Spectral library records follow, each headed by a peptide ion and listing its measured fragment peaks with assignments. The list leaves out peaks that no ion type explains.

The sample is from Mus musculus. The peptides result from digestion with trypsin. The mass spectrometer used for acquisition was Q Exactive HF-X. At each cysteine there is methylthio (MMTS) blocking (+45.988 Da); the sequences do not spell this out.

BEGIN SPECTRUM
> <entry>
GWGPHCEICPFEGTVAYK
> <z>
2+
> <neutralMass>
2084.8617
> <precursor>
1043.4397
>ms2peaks
110.072 <26> <immonium H> | 129.102 <53> <y1-18> | 130.087 <25> <y1-17> | 136.076 <29> <immonium Y>
147.113 <60> <y1> | 159.092 <10> <immonium W> | 217.134 <15> <int(PF-28)> | 235.119 <26> <int(PH)>
245.129 <11> <int(PF)> | 292.141 <24> <int(GPH)> | 292.166 <15> <y2-18> | 310.176 <71> <y2>
374.173 <32> <int(PFE)> | 381.213 <73> <y3> | 507.247 <12> <a5> | 517.234 <12> <b5-18>
535.242 <17> <b5> | 586.711 <20> <b10^2> | 626.245 <10> <int(PHCEI)> | 638.352 <20> <y6>
660.247 <11> <b11^2> | 684.238 <14> <b6> | 794.795 <11> <b14-18^2> | 813.279 <38> <b7>
898.371 <22> <a8> | 926.370 <45> <b8> | 1011.513 <39> <y9> | 1075.361 <100> <b9>
1160.507 <41> <y10> | 1319.490 <28> <b11> | 1448.529 <33> <b12> | 1551.638 <12> <y13>
1552.641 <13> <y13+i>
END SPECTRUM
Probability correct: 99%

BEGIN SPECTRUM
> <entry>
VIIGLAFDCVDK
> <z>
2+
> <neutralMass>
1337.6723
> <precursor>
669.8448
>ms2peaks
120.081 <11> <immonium F> | 130.086 <6> <y1-17> | 147.113 <9> <y1> | 185.165 <100> <a2>
213.160 <60> <b2> | 244.129 <7> <y2-18> | 262.140 <10> <y2> | 284.198 <8> <int(IIG)>
361.209 <6> <y3> | 383.266 <6> <b4> | 510.206 <15> <y4> | 625.234 <10> <y5>
772.299 <22> <y6> | 843.335 <20> <y7> | 1013.440 <34> <y9> | 1126.525 <21> <y10>
END SPECTRUM
Probability correct: 99%

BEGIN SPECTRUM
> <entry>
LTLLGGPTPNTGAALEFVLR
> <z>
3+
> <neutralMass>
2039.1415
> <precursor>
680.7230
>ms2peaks
120.081 <26> <immonium F> | 171.113 <22> <int(LG)> | 175.119 <52> <y1> | 187.144 <42> <a2>
197.129 <40> <b2-18> | 212.103 <42> <int(PN)> | 215.139 <52> <b2> | 216.098 <18> <int(NT)>
288.203 <33> <y2> | 310.213 <100> <b3-18> | 328.225 <28> <b3> | 534.340 <66> <y4>
635.847 <29> <y12-17^2> | 663.383 <67> <y5> | 776.468 <90> <y6> | 847.501 <35> <y7>
848.505 <37> <y7+i> | 918.534 <31> <y8> | 975.562 <45> <y9> | 1076.608 <29> <y10>
1270.685 <27> <y12-17>
END SPECTRUM
Probability correct: 99%